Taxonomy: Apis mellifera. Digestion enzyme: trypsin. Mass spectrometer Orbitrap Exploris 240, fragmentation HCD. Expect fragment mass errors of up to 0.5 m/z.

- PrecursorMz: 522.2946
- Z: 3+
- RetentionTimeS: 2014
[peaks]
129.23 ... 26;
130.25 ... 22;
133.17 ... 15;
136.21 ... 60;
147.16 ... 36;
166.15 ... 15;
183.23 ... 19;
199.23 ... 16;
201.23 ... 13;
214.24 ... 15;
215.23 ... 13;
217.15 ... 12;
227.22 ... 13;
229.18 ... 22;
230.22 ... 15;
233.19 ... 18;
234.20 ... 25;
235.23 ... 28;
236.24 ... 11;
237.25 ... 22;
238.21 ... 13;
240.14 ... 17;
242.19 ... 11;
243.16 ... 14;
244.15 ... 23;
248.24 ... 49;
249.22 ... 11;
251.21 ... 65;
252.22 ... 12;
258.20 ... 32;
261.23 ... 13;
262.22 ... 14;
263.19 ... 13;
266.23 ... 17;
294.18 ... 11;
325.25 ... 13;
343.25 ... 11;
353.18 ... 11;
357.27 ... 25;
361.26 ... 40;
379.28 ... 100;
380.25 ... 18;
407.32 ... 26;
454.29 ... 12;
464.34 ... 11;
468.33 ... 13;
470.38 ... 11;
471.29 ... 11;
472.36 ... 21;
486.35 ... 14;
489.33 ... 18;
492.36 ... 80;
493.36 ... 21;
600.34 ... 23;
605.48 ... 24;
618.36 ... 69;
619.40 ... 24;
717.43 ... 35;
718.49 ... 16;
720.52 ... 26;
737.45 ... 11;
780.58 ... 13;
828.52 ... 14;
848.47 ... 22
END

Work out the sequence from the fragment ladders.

The precursor's neutral mass is 1563.862 Da, given m/z 522.2946 and charge 3+.

y ladder from the C-terminus, baseline water + proton = 19.018:
y1 147.16: +128.14 = K/Q
y2 248.24: +101.08 = T
y3 361.26: +113.02 = L/I
y4 489.33: +128.07 = K/Q
y5 618.36: +129.03 = E
y6 717.43: +99.07 = V
Gap from the last y ion to MH+: 847.44 = residues left unassigned

b series from the N-terminal end, starting value H+ (1.007):
b2 251.21: +250.20 = possibly C + F, or C + M(+15.99), or H + L/I, or S + Y (order not shown)
b3 379.28: +128.07 = K/Q
b4 492.36: +113.08 = L/I
b5 605.48: +113.12 = L/I
b6 720.52: +115.04 = D
b7 848.47: +127.95 = K/Q

Putting the steps together: (250.20 Da)(K/Q)LLD(K/Q)VE(K/Q)LT(K/Q). This is not a full sequence. Leu and Ile weigh the same, so both are written L.

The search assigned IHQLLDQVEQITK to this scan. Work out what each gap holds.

250.20 = IH (calculated 250.143)
Total: 1563.862 Da calculated, 1563.862 Da from the precursor.

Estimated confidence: 99%
Fragment ions: 147.16 [y1 +K] | 248.24 [y2 +T] | 361.26 [y3 +I] | 489.33 [y4 +Q] | 618.36 [y5 +E] | 717.43 [y6 +V] | 251.21 [b2 +IH] | 379.28 [b3 +Q] | 492.36 [b4 +L] | 605.48 [b5 +L] | 720.52 [b6 +D] | 848.47 [b7 +Q] | 343.25 [y3-H2O] | 600.34 [y5-H2O] | 233.19 [b2-H2O] | 464.34 [a4] | 380.25 [b3 M+1] | 493.36 [b4 M+1] | 619.40 [y5 M+1] | 718.49 [y6 M+1]